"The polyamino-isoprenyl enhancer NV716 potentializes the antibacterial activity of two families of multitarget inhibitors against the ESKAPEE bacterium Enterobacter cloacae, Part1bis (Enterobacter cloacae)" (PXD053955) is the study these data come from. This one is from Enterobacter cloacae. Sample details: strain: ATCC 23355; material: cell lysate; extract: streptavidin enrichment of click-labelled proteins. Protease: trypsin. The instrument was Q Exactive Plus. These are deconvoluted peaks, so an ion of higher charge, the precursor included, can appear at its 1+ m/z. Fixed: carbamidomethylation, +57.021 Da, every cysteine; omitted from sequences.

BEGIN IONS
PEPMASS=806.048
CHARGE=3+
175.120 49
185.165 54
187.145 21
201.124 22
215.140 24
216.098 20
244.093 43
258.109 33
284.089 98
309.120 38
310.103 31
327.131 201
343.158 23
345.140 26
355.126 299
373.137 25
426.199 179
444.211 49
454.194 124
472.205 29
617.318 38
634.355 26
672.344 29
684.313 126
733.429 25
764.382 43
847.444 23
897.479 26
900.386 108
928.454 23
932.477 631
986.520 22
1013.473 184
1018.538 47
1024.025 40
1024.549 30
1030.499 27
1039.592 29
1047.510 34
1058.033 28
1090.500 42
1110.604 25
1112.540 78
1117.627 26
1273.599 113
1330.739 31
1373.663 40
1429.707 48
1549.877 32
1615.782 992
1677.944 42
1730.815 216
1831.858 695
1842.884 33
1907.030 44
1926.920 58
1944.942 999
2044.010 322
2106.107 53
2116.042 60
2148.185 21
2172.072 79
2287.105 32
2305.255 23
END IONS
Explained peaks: y1 175.120, y4 617.318, y5 764.382, y7 932.477, y8 1047.510, y10 1273.599, y11 1429.707, y12 1615.782, y13 1730.815, y14 1831.858, y15 1944.942, y16 2044.010, y17 2+ 1058.033, y18 2172.072, y19 2287.105, b4 373.137, b5 472.205, y15-H2O 1926.920, b3-H2O 284.089, b4-H2O 355.126, b5-H2O 454.194, a4 345.140, a5 444.211, IT-CO internal 187.145, IT internal 215.140, N(+0.98)GA internal 244.093
Plausible peptides: {"EN(+0.98)GAVITDWRPEDPAFWQQR": "70%"}